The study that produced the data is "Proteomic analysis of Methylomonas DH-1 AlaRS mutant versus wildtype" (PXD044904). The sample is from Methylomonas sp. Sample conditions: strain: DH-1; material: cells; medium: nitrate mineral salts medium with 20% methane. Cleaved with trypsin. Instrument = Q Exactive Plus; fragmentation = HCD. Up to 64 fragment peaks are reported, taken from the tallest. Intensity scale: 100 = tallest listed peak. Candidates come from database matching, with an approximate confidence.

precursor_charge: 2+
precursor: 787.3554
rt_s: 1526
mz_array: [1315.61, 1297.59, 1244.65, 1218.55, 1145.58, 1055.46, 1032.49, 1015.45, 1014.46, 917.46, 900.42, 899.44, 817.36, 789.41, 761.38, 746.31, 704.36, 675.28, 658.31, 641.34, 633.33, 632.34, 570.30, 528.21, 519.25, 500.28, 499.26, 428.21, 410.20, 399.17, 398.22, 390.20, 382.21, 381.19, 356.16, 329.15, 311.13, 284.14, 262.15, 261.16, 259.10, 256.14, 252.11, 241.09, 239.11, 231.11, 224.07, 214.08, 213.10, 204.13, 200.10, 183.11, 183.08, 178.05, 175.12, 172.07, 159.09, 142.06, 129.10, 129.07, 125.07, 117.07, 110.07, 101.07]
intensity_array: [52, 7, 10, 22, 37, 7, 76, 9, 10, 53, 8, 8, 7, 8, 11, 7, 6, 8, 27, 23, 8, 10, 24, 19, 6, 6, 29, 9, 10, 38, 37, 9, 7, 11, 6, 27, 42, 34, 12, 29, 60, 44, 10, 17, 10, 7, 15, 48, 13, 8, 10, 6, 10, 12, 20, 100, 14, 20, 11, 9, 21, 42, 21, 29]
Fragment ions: y2 (261.16), y3 (398.22), y4 (499.26), y5 (570.30), y6 (641.34), y10 (1218.55), y11 (1315.61), y11^2 (658.31), b2 (259.10), b3 (356.16), y1-H2O (129.10), y3-NH3 (381.19), y8-H2O (899.44), y8-NH3 (900.42), y9-H2O (1014.46), y9-NH3 (1015.45), y11-H2O (1297.59), b2-H2O (241.09), a1 (117.07), a2 (231.11), int. TH (239.11), int. HN (252.11), int. PW-CO (256.14), int. PW (284.14), int. PWD (399.17), int. PWDE (528.21), int. PWDEF (675.28), int. PWDEFA (746.31), Imm-H (110.07), Imm-W (159.09)
Best match: [Carbamidomethyl]-SNPWDEFAATHNK [70%]